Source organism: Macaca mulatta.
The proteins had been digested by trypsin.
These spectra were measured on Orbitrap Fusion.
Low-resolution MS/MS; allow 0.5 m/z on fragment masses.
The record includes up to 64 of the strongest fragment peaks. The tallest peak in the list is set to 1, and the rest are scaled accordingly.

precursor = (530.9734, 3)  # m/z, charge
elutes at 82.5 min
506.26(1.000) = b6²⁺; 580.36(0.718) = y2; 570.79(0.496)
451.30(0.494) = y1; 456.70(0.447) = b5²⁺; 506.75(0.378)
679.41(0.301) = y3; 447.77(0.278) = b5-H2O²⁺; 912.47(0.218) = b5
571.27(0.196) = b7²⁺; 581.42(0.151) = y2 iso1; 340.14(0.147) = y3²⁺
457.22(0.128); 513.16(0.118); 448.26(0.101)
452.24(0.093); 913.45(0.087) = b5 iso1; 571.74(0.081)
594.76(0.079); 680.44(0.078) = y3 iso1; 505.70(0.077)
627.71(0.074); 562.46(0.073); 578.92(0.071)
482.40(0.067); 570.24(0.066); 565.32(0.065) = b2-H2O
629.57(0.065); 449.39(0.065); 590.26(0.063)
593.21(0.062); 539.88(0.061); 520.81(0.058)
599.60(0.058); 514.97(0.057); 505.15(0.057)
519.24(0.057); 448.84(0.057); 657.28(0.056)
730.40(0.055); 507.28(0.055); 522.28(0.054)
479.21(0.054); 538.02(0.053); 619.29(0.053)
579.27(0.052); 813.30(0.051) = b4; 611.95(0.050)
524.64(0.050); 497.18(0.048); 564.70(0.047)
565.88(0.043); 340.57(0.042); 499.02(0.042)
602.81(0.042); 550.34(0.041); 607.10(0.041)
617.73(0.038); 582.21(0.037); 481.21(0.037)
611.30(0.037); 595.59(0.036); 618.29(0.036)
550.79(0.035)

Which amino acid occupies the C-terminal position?
Lysine (K).

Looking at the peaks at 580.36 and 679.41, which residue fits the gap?
The match is valine (V): gap 99.05, residue mass 99.07.

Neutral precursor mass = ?
The neutral mass is 1589.898 Da, from (m/z − 1.00728) × 3.

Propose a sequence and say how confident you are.
1. (+304.21)-FMETVVEK(+304.21) (confidence 98%)

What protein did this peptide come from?
Clusterin (CLU, A0A5F7ZJ02), residues 470 to 477.

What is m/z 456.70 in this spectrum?
Ion: b5²⁺. m/z: 456.70. Corresponds to the first 5 residues (FMETV), charge 2+.